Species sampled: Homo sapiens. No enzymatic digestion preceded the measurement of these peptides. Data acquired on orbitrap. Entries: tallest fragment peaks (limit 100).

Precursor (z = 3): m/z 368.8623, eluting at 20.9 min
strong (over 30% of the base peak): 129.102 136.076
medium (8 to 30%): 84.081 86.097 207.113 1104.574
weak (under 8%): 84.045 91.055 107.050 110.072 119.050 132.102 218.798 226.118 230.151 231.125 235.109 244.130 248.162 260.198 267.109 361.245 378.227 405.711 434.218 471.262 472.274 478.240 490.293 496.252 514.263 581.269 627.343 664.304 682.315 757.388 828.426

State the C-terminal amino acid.
L/I, leucine or isoleucine.

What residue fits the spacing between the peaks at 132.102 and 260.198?
Taking the difference yields 128.096, in agreement with lysine (K), residue mass 128.095.

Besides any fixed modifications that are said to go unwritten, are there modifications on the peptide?
None to report.

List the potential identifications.
YADKHETKL
Confidence in the match: 99%

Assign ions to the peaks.
84.045	imm E-H2O
84.081	imm K-NH3
86.097	imm L/I
110.072	imm H
132.102	y1
136.076	imm Y
207.113	a2
230.151	internal TK
235.109	b2
244.130	internal DK
260.198	y2
267.109	internal HE
361.245	y3
378.227	y6++
471.262	y8++
472.274	y4-H2O
478.240	b8-H2O++
490.293	y4
496.252	internal KHET
627.343	y5
1104.574	precursor

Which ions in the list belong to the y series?
y1, y2, y3, y4, y5, y6 and y8.

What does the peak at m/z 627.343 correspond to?
m/z 627.343 corresponds to y5, i.e. the last 5 residues (HETKL), charge 1+.

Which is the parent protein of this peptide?
Pleckstrin homology-like domain family B member 2 (PHLDB2, Q86SQ0), residues 1177 to 1185.